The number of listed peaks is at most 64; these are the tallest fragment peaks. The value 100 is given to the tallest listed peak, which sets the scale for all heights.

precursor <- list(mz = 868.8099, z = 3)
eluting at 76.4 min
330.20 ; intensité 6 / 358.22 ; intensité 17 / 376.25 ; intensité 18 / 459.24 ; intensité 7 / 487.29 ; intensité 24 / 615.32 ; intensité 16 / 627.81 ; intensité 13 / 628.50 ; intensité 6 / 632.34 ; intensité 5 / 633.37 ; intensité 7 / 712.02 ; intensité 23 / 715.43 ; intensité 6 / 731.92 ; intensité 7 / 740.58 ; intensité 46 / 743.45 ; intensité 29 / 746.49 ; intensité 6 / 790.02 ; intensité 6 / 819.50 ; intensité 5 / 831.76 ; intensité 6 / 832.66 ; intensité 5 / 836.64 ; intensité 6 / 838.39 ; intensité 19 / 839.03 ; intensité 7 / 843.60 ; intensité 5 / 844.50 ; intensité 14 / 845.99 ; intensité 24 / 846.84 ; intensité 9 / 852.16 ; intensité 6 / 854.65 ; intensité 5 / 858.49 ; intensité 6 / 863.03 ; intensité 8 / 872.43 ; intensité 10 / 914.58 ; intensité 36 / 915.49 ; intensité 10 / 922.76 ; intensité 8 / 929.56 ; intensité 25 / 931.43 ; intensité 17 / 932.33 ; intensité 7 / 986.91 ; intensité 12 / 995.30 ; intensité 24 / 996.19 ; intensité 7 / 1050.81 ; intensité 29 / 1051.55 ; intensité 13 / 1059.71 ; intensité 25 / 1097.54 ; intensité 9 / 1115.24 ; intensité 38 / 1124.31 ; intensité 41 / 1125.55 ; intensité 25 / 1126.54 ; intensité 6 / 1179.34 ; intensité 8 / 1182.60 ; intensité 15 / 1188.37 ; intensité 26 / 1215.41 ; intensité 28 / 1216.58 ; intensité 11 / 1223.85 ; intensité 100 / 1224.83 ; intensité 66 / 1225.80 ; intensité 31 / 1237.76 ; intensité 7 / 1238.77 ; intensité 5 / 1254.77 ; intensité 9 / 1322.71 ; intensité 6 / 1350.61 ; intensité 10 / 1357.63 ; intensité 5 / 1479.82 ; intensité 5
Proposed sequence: (+229.16)-QEQQEGPVGPAPSRPALQEK(+229.16) (secure, 99%)
Modifications: a TMT 6/10/11-plex tag on the N-terminus and a TMT 6/10/11-plex tag on K20; Monoisotopic mass: 2603.4073 Da; Precursor mass error: +0.2 ppm; Share of listed intensity explained: 56%; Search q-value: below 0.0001; Order not fixed by the main ion series: P10-A11, P12-R14, P15-A16, Q18-E19
Ions assigned:
  330.20 a1+
  358.22 b1+
  376.25 y1+
  459.24 a2+
  487.29 b2+
  615.32 b3+
  627.81 y9++
  633.37 y3+
  712.02 y11++
  740.58 y12++
  743.45 b4+
  746.49 y4+
  790.02 y13++
  838.39 y14++
  844.50 a5+
  845.99 b14++
  863.03 p-H2O+++
  872.43 b5+
  914.58 y6+
  915.49 y6+ isotope
  922.76 y16-H2O++
  929.56 b6+
  931.43 y16++
  1050.81 b18++ or y18-H2O++
  1059.71 y18++
  1097.54 a8+
  1115.24 b19++
  1124.31 y19++
  1182.60 b9+
  1237.76 y9-NH3+
  1238.77 y9-NH3+ isotope
  1254.77 y9+
  1350.61 b11+
  1479.82 y12+

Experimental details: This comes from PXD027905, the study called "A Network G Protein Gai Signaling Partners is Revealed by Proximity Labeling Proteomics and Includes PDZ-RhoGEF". This one is from Homo sapiens. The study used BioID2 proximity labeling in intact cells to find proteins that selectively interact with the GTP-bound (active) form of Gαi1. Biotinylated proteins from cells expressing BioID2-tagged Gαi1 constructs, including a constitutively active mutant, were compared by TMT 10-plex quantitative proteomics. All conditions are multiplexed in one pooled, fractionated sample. Protease: trypsin. Acquired on Orbitrap Fusion with CID. The fragment scans are low resolution (about ±0.5 m/z).